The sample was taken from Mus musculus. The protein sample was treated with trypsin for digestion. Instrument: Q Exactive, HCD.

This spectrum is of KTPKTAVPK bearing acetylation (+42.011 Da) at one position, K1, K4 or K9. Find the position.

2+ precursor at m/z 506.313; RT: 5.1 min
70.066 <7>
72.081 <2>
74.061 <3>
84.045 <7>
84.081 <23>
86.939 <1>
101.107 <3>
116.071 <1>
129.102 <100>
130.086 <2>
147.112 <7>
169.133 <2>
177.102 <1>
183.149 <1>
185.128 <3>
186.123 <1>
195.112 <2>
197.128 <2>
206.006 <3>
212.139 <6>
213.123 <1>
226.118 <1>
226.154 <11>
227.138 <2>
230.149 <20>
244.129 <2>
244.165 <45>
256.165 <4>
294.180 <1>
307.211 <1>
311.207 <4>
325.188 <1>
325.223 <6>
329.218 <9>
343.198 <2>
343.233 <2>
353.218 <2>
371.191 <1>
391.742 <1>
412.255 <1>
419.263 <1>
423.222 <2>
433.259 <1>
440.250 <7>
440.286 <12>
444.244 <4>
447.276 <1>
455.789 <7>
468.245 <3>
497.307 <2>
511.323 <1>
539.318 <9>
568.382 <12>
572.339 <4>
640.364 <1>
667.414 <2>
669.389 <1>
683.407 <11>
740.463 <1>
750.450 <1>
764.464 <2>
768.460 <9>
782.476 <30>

The modification is placed on K4, which gives KTPK[Acetyl]TAVPK. Looking at b2 at 230.149, y7^2+ at 391.742 and y7 at 782.476, the match is with K4, not with K1. Placement on K4 fits y1 at 147.112, y2 at 244.165 and b7 at 768.460; placement on K9 does not.

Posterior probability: 0.99
Peak assignments:
m/z 70.07: imm(P)
m/z 72.08: imm(V)
m/z 74.06: imm(T)
m/z 84.08: imm(K-NH3)
m/z 101.11: a1
m/z 129.10: y1-H2O
m/z 130.09: y1-NH3
m/z 147.11: y1
m/z 212.14: b2-H2O
m/z 213.12: b2-NH3
m/z 226.15: y2-H2O
m/z 227.14: y2-NH3
m/z 230.15: b2
m/z 244.17: y2
m/z 325.19: K[Acetyl]TA-H2O internal
m/z 325.22: y3-H2O
m/z 343.20: K[Acetyl]TA internal
m/z 343.23: y3
m/z 391.74: y7^2+
m/z 433.26: b8^2+
m/z 440.25: PK[Acetyl]TA internal
m/z 497.31: b4
m/z 539.32: PK[Acetyl]TAV internal
m/z 667.41: y6-H2O
m/z 669.39: b6
m/z 740.46: a7
m/z 750.45: b7-H2O
m/z 764.46: y7-H2O
m/z 768.46: b7
m/z 782.48: y7